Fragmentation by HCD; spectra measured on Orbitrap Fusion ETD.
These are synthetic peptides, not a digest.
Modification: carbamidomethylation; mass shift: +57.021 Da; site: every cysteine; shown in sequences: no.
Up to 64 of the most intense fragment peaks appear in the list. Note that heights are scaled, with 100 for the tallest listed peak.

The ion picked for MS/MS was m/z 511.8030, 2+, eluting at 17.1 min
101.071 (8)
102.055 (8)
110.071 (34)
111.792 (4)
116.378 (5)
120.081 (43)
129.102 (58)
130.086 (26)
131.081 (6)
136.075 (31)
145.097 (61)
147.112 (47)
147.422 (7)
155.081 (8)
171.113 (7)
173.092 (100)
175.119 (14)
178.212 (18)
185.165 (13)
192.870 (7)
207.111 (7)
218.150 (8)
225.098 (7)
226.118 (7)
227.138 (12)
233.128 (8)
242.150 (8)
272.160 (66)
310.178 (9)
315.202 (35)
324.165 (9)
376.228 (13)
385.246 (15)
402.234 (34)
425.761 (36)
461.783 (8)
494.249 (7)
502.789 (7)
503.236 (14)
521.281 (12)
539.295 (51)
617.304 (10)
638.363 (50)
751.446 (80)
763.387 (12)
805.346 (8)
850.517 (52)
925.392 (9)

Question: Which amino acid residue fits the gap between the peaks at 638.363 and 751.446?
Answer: Gap: 113.083 | Match: leucine or isoleucine (L/I) | Residue mass: 113.084

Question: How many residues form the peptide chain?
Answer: 10 residues.

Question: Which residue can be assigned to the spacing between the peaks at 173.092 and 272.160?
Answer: Here the gap is 99.068, a match for valine (V) with its residue mass of 99.068.

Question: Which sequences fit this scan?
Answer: TAVLVHSPAK
Est. probability: 0.99

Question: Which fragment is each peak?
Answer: 110.071 is H immonium, 129.102 is y1-H2O, 130.086 is y1-NH3, 145.097 is a2, 147.112 is y1, 155.081 is b2-H2O, 171.113 is AV internal, 173.092 is b2, 218.150 is y2, 225.098 is HS internal, 272.160 is b3, 315.202 is y3, 324.165 is VHS internal, 376.228 is y7(2+), 385.246 is b4, 402.234 is y4, 425.761 is y8(2+), 521.281 is y5-H2O, 539.295 is y5, 638.363 is y6, 751.446 is y7, 850.517 is y8

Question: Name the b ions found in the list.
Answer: b2, b3 and b4.